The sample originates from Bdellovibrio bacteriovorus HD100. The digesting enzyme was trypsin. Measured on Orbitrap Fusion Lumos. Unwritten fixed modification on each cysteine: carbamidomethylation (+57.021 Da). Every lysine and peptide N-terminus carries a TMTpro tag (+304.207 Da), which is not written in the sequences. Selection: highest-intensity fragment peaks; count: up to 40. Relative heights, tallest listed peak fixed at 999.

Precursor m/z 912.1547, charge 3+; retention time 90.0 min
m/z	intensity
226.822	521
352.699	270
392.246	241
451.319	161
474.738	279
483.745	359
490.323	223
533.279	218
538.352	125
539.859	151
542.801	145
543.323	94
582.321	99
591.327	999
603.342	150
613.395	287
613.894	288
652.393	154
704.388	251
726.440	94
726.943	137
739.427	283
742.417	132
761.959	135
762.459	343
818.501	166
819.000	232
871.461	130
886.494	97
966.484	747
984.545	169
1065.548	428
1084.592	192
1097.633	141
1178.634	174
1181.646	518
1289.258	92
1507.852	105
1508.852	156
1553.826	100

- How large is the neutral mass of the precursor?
  It is 2733.442 Da, since (m/z − 1.00728) × 3 gives that value.

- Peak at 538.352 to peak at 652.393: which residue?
  The residue mass of asparagine (N) is 114.043, which matches the gap of 114.041.

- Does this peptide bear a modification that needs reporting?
  None to report.

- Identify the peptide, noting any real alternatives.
  SPNTFDVIFLDPPTFSNSK - 0.99

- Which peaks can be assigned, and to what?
  b1 at 392.246, y1 at 451.319, y2 at 538.352, y7²⁺ at 542.801, y8-H2O²⁺ at 582.321, y8²⁺ at 591.327, b3 at 603.342, y3 at 652.393, b4 at 704.388, y4 at 739.427, y5 at 886.494, b6 at 966.484, b7 at 1065.548, y7 at 1084.592, b8 at 1178.634, y8 at 1181.646, b11 at 1553.826
Likely also present: KLEVFPEALLIEAQPLTGR (3+, m/z 911.54): y5 at 543.323, y7 at 742.417, y8 at 871.461, y9 at 984.545, y10 at 1097.633, y14 at 1507.852